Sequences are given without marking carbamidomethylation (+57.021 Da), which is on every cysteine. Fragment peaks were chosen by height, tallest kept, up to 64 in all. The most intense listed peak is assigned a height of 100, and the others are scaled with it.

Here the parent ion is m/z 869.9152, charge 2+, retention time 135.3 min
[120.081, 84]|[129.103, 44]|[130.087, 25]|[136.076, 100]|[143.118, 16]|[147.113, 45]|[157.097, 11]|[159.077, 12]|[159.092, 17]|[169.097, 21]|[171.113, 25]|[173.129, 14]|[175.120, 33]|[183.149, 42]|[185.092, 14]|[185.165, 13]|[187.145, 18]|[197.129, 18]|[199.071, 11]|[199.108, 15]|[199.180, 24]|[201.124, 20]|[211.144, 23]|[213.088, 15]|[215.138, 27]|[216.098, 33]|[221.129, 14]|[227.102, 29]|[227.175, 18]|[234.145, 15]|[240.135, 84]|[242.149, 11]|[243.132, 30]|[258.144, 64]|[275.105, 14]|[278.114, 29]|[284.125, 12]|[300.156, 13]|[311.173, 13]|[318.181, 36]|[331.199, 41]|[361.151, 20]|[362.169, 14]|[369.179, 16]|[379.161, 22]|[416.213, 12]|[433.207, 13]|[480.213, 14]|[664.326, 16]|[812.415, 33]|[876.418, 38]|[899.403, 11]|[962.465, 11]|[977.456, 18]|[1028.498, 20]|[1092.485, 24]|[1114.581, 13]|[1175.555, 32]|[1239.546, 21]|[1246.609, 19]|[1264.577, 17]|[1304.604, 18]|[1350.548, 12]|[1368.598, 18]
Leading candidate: GSILEFDTPDALM(ox)ADK [99%]
PTMs: oxidation on M13
Theoretical neutral mass: 1737.8131 Da
Error: +1.6 ppm
Share of listed intensity explained: 39%
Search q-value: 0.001
Protein: Multidrug resistance protein mrp-7 (mrp-7, Q9U2G5)
Protein positions: 1492-1507
Precursor neutral mass: 1737.816 Da
Labelled peaks:
* 120.081 = immonium F
* 129.103 = y1-H2O
* 130.087 = y1-NH3
* 147.113 = y1
* 240.135 = b3-H2O
* 258.144 = b3
* 284.125 = internal PDA
* 300.156 = internal DAL
* 416.213 = y4-CH4SO
* 480.213 = y4
* 664.326 = y6
* 812.415 = y8-CH4SO
* 876.418 = y8
* 977.456 = y9
* 1092.485 = y10
* 1175.555 = y11-CH4SO
* 1239.546 = y11
* 1304.604 = y12-CH4SO
* 1368.598 = y12

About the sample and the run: The study's record names Caenorhabditis elegans and Homo sapiens. The proteins were cleaved with trypsin. Measured on Q Exactive HF (HCD).